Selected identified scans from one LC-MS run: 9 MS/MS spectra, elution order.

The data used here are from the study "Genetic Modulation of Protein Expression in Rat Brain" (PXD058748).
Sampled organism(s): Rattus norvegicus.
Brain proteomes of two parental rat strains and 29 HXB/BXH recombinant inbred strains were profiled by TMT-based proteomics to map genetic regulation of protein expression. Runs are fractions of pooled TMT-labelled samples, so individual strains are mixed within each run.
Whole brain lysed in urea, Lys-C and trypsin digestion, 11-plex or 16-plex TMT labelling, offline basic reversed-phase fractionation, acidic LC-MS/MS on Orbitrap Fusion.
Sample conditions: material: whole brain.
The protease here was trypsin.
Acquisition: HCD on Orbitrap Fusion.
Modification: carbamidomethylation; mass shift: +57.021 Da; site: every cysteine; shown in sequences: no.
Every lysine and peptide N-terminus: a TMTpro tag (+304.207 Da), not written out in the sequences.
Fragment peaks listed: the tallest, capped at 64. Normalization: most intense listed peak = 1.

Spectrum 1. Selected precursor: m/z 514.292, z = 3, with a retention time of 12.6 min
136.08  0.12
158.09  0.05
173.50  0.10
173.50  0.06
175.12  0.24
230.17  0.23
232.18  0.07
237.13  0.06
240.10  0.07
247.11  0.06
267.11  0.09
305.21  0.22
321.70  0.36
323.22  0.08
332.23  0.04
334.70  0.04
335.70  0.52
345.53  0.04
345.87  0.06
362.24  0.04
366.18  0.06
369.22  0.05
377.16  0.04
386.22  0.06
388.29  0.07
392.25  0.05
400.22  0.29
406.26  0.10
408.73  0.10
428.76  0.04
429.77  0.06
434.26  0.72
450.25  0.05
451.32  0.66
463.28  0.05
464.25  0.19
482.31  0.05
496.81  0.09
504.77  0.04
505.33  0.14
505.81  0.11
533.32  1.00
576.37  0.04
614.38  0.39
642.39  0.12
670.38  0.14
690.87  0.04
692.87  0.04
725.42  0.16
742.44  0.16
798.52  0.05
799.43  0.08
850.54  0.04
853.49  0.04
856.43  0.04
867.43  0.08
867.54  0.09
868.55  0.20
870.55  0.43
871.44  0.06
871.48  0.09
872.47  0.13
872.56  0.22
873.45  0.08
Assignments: y1 at 451.32, y2 at 614.38, y3 at 742.44, y4 at 871.48, y5^2 at 504.77, b1 at 434.26, b2 at 533.32, b3 at 670.38, b3^2 at 335.70, b4 at 799.43, b4^2 at 400.22, b5^2 at 464.25, y3-NH3 at 725.42, a1 at 406.26, a2 at 505.33, a3 at 642.39, int VH at 237.13, int HE at 267.11, int VHE at 366.18, imm. Y at 136.08, cleaved tag at 305.21
ID: EVHEQYK [firm, 99%]
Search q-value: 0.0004
Protein: Ro60, Y RNA binding protein (Ro60, A0ABK0LK12)

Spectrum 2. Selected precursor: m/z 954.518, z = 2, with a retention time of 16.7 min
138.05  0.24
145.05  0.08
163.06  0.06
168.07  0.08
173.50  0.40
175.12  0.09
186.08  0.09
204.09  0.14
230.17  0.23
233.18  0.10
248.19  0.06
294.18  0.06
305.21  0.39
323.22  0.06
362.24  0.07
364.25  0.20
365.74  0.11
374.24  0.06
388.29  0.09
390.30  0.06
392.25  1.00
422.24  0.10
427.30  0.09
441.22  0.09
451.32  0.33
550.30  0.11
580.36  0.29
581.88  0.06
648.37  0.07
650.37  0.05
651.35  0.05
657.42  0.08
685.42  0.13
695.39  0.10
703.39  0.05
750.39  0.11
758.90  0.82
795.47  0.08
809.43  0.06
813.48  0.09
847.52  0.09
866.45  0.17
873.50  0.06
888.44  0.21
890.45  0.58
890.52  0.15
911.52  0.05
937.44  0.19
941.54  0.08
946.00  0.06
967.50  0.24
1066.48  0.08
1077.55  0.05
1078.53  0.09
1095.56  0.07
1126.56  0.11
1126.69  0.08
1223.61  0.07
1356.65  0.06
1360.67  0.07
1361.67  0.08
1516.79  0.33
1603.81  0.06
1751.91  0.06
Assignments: y1 at 451.32, y2 at 580.36, y3 at 695.39, y4 at 809.43, y5 at 866.45, y6 at 967.50, y7 at 1095.56, y8 at 1223.61, y11 at 1516.79, y11^2 at 758.90, b1 at 392.25, b4 at 685.42, b5 at 813.48, b6 at 941.54, y7-H2O at 1077.55, y7-NH3 at 1078.53, y11-NH3^2 at 750.39, b5-H2O at 795.47, a1 at 364.25, a4 at 657.42, precursor-NH3^2 at 946.00, int PPV at 294.18, int PPVQ at 422.24, int PPVQQ at 550.30, int PPVQQT at 651.35, cleaved tag at 305.21
ID: SPPVQQTGNDEK [firm, 99%]
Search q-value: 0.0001
Protein: PDZ domain containing 4 (Pdzd4, D3ZLI9)

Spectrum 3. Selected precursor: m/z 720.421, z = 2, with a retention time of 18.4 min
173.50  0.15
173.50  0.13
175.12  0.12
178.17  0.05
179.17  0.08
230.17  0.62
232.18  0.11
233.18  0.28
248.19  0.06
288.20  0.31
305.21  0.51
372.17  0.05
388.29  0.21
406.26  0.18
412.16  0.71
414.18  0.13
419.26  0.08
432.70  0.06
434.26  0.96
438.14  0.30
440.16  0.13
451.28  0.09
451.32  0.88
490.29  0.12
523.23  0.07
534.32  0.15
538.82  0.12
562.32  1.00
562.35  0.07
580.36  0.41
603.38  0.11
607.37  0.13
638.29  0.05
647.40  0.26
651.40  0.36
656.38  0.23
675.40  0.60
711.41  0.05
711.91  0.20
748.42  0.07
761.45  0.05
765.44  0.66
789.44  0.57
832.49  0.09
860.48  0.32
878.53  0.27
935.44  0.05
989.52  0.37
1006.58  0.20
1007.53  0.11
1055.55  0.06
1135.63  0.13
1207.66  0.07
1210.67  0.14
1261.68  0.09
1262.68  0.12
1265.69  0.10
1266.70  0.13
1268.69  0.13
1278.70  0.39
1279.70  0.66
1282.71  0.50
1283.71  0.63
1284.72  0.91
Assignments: y1 at 451.32, y2 at 580.36, y3 at 651.40, y4 at 765.44, y5 at 878.53, y6 at 1006.58, b1 at 434.26, b2 at 562.32, b3 at 675.40, b4 at 789.44, b5 at 860.48, b6 at 989.52, y2-H2O at 562.35, y4-NH3 at 748.42, a1 at 406.26, a2 at 534.32, a3 at 647.40, a4 at 761.45, a5 at 832.49, precursor-H2O^2 at 711.41, precursor-NH3^2 at 711.91, cleaved tag at 305.21
ID: EQINAEK [firm, 99%]
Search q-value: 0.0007

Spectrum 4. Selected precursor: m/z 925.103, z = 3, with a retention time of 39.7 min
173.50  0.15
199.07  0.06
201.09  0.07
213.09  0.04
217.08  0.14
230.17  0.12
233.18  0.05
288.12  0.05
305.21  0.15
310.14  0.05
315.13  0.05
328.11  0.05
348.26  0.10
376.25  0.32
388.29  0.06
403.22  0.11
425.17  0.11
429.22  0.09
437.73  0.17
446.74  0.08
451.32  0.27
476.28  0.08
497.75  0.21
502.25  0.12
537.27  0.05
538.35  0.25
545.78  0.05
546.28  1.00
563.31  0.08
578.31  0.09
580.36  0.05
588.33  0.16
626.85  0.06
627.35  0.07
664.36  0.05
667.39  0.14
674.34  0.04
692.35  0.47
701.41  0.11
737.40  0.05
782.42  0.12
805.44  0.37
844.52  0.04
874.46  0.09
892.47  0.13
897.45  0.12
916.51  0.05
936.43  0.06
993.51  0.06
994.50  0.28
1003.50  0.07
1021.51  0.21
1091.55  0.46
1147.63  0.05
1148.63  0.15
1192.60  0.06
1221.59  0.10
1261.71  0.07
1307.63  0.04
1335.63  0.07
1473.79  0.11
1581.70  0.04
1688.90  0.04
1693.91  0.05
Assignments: y1 at 451.32, y2 at 538.35, y3 at 667.39, y4 at 782.42, y5 at 897.45, y6 at 994.50, y6^2 at 497.75, y7 at 1091.55, y7^2 at 546.28, y8 at 1192.60, y9 at 1307.63, b2 at 476.28, b3 at 563.31, b4 at 692.35, b5 at 805.44, b6 at 892.47, b7 at 1021.51, b9 at 1221.59, b10 at 1335.63, b12 at 1581.70, y7-H2O^2 at 537.27, b4-H2O at 674.34, b6-H2O at 874.46, b7-H2O at 1003.50, a4 at 664.36, int SE-H2O at 199.07, int EA at 201.09, int PD at 213.09, int SE at 217.08, int SEA at 288.12, int PPD at 310.14, int AEN at 315.13, int PDD at 328.11, int PPDD at 425.17, cleaved tag at 305.21
ID: GNSELSEAENMDTPPDDESK [firm, 99%]
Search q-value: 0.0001
Protein: Interleukin enhancer-binding factor 3 (Ilf3, Q9JIL3)

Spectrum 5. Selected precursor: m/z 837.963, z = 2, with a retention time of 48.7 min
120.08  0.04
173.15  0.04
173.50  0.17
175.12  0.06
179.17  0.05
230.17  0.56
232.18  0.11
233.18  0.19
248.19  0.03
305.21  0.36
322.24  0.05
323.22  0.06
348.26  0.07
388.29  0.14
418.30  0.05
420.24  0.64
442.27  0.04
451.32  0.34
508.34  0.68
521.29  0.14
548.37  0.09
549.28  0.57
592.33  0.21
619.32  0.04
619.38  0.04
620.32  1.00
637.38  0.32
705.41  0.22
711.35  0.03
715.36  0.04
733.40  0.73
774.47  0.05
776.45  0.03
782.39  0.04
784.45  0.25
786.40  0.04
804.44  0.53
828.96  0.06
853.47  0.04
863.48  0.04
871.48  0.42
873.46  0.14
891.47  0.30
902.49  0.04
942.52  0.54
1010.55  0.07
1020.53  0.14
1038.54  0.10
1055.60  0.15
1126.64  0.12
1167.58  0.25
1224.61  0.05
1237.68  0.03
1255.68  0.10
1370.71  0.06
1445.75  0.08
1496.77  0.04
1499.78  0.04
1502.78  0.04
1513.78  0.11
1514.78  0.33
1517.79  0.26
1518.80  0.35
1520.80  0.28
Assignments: y1 at 451.32, y2 at 508.34, y3 at 637.38, y4 at 784.45, y5 at 871.48, y6 at 942.52, y7 at 1055.60, y8 at 1126.64, y9 at 1255.68, b1 at 420.24, b2 at 549.28, b3 at 620.32, b4 at 733.40, b5 at 804.44, b6 at 891.47, b7 at 1038.54, b8 at 1167.58, b9 at 1224.61, y3-H2O at 619.38, y5-H2O at 853.47, y9-H2O at 1237.68, b6-H2O at 873.46, b7-H2O at 1020.53, a2 at 521.29, a3 at 592.33, a4 at 705.41, a5 at 776.45, a6 at 863.48, a7 at 1010.55, precursor-H2O^2 at 828.96, imm. F at 120.08, cleaved tag at 305.21
ID: DEAIASFEGK [firm, 99%]
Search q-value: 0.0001
Protein: RUN and FYVE domain-containing protein 1 (Rufy1, F1LR42)

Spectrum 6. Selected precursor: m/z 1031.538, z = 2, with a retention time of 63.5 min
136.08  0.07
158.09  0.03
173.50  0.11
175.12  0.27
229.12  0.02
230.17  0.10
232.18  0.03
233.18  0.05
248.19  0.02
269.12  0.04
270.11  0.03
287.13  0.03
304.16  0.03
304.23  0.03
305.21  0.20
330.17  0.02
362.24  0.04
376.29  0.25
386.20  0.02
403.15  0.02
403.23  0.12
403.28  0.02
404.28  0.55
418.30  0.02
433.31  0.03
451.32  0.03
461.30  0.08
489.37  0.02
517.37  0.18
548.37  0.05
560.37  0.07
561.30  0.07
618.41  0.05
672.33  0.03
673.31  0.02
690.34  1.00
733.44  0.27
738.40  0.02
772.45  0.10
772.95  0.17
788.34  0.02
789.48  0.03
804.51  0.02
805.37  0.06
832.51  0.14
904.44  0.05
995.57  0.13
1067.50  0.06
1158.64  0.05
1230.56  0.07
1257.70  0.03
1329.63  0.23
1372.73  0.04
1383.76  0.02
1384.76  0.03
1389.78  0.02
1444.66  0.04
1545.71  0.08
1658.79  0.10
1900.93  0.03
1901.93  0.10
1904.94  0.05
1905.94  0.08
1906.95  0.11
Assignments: y1 at 175.12, y2 at 304.16, y3 at 403.23, y6 at 690.34, y7 at 805.37, y8 at 904.44, y9 at 1067.50, y10 at 1230.56, y11 at 1329.63, y12 at 1444.66, y13 at 1545.71, y14 at 1658.79, b1 at 404.28, b2 at 517.37, b3 at 618.41, b4 at 733.44, b5 at 832.51, b6 at 995.57, b7 at 1158.64, b8 at 1257.70, b9 at 1372.73, y1-NH3 at 158.09, y2-NH3 at 287.13, y3-NH3 at 386.20, y6-H2O at 672.33, y6-NH3 at 673.31, y7-NH3 at 788.34, a1 at 376.29, a2 at 489.37, a5 at 804.51, int EV at 229.12, int ITD at 330.17, int DGTE at 403.15, imm. Y at 136.08, cleaved tag at 305.21
ID: VITDVYYVDGTEVER [firm, 99%]
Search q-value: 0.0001

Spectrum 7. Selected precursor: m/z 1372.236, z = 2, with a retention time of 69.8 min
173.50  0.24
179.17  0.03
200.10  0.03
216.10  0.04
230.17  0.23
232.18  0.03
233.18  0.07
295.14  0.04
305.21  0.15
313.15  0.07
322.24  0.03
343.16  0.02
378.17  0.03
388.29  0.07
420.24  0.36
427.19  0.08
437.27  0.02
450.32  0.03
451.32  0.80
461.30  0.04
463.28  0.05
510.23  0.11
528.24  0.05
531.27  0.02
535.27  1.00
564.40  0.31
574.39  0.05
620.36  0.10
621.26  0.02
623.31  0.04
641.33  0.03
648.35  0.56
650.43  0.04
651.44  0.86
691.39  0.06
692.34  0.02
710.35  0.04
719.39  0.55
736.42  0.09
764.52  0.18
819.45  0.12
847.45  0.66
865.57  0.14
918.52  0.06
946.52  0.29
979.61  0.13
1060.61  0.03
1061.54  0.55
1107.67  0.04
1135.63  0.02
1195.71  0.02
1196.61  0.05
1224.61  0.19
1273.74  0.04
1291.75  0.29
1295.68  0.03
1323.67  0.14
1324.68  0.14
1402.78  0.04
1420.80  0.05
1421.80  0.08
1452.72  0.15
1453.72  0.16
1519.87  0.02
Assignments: y1 at 451.32, y2 at 564.40, y3 at 651.44, y4 at 764.52, y5 at 865.57, y6 at 979.61, y7 at 1107.67, y9 at 1291.75, y10 at 1420.80, y11 at 1519.87, b1 at 420.24, b2 at 535.27, b3 at 648.35, b4 at 719.39, b5 at 847.45, b6 at 946.52, b7 at 1061.54, b8 at 1224.61, b9 at 1323.67, b10 at 1452.72, y9-H2O at 1273.74, y10-H2O at 1402.78, a3 at 620.36, a4 at 691.39, a5 at 819.45, a6 at 918.52, a8 at 1196.61, a9 at 1295.68, int AQ at 200.10, int SQ at 216.10, int PSQ-H2O at 295.14, int PSQ at 313.15, int QVD at 343.16, int VDY at 378.17, int PSQN at 427.19, int PSQNT at 528.24, int PSQNTI at 641.33, cleaved tag at 305.21, b9 iso1 at 1324.68, y10 iso1 at 1421.80, b10 iso1 at 1453.72
ID: DDIAQVDYVEPSQNTISLK [firm, 99%]
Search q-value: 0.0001
Protein: Transcription elongation factor SPT5 (Supt5h, A0A8I5ZR84)

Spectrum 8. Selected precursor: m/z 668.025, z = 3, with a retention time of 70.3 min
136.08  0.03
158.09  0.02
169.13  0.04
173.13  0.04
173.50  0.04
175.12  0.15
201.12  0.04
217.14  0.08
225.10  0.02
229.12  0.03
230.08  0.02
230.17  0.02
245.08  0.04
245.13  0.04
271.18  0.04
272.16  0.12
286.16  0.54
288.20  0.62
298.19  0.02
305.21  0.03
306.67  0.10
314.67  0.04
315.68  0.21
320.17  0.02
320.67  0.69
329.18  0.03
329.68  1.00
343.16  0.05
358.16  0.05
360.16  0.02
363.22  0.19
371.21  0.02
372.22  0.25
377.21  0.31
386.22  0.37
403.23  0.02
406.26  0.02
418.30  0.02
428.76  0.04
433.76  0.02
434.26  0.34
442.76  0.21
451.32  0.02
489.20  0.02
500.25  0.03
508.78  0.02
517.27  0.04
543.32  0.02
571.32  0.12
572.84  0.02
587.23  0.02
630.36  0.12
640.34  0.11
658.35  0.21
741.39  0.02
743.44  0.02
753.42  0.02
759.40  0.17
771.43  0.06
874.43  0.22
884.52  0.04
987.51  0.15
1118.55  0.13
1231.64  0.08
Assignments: y1 at 175.12, y2 at 288.20, y3 at 403.23, y4 at 517.27, y5 at 630.36, y5^2 at 315.68, y6 at 759.40, y7 at 874.43, y8 at 987.51, y9 at 1118.55, y10 at 1231.64, b1 at 434.26, b2 at 571.32, b2^2 at 286.16, b3 at 658.35, b3^2 at 329.68, b4 at 771.43, b4^2 at 386.22, b5 at 884.52, b5^2 at 442.76, y1-NH3 at 158.09, y2-NH3 at 271.18, y4-NH3 at 500.25, y5-H2O^2 at 306.67, y6-H2O at 741.39, b3-H2O at 640.34, b3-H2O^2 at 320.67, b4-H2O at 753.42, b4-H2O^2 at 377.21, b5-H2O^2 at 433.76, a1 at 406.26, a2 at 543.32, a4 at 743.44, int SI-CO at 173.13, int SI at 201.12, int LM-CO at 217.14, int HS at 225.10, int ID at 229.12, int ND at 230.08, int DE at 245.08, int LM at 245.13, int IND at 343.16, int IDE at 358.16, int MID at 360.16, int MIDE at 489.20, cleaved tag at 305.21
ID: EHSILMIDEINDIR [firm, 99%]
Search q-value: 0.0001

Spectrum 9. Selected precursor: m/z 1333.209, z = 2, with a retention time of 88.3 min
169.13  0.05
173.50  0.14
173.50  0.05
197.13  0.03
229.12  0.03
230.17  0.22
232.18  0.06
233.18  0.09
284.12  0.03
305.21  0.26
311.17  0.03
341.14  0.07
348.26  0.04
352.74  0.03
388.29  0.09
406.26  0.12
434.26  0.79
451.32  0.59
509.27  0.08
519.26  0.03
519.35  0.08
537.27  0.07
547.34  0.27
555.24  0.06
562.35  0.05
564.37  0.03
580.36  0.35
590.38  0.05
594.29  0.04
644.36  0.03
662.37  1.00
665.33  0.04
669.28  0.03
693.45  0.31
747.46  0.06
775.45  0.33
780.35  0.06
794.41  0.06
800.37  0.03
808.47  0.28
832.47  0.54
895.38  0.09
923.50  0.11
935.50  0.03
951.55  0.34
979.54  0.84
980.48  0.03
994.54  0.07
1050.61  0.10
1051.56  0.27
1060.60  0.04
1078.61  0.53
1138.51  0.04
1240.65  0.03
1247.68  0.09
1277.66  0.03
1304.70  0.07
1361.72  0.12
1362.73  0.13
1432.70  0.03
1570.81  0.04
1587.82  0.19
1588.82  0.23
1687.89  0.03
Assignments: y1 at 451.32, y2 at 580.36, y3 at 693.45, y4 at 808.47, y5 at 923.50, y6 at 994.54, y7 at 1051.56, y9 at 1247.68, y13 at 1587.82, y13^2 at 794.41, b1 at 434.26, b2 at 547.34, b3 at 662.37, b4 at 775.45, b5 at 832.47, b6 at 979.54, b7 at 1078.61, b9 at 1304.70, b10 at 1361.72, y2-H2O at 562.35, b3-H2O at 644.36, b7-H2O at 1060.60, a1 at 406.26, a2 at 519.35, a4 at 747.46, a6 at 951.55, a7 at 1050.61, int VP-CO at 169.13, int VP at 197.13, int ID at 229.12, int PEG at 284.12, int GGPV at 311.17, int PEGG at 341.14, int PEGGPV at 537.27, int PVGADD at 555.24, cleaved tag at 305.21, b10 iso1 at 1362.73, y13 iso1 at 1588.82
ID: EIDLGFVPEGGPVGADDIEK [firm, 99%]
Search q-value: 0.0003
Protein: MIA SH3 domain ER export factor 3 (Mia3, A0ABK0LMS4)